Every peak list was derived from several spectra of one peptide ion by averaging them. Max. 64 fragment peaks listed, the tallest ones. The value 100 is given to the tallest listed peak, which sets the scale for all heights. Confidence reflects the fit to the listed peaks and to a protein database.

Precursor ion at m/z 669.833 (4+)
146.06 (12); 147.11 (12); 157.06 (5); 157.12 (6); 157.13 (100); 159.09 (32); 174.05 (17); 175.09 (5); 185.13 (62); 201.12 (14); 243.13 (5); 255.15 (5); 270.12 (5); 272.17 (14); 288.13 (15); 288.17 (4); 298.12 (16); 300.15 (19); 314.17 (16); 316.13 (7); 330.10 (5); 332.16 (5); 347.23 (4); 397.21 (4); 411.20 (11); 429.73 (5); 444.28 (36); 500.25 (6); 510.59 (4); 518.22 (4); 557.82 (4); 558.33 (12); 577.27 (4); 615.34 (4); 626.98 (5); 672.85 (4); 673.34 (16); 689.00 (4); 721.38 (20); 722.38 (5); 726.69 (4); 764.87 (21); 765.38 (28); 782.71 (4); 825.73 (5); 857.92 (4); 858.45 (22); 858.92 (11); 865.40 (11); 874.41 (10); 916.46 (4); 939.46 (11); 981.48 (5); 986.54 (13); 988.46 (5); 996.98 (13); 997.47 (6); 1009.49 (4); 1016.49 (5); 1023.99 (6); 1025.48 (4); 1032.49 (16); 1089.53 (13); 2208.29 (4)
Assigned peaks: 147.11 = y1 +K | 347.23 = y3 +SL | 444.28 = y4 +P | 558.33 = y5 +N | 721.38 = y6 +Y | 858.45 = y7 +H | 429.73 = y7++ | 986.54 = y8 +K | 557.82 = y9++ +K | 615.34 = y10++ +D | 672.85 = y11++ +D | 185.13 = b2 +AL | 314.17 = b3 +E | 764.87 = y12-H2O++ | 765.38 = y12-NH3++ | 157.13 = a2 | 201.12 = int. SL | 243.13 = int. LE | 300.15 = int. LAD | 159.09 = immonium W | 722.38 = y6 iso1
Sequences that fit:
#1 ALEW(ox)LADIW(ox)W(ox)DDKKHYNPSLK - high
Mods: oxidation on W4, oxidation on W9 and oxidation on W10 | Monoisotopic mass: 2675.3020 Da | Explained intensity: 58%

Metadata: The method of fragmentation was HCD.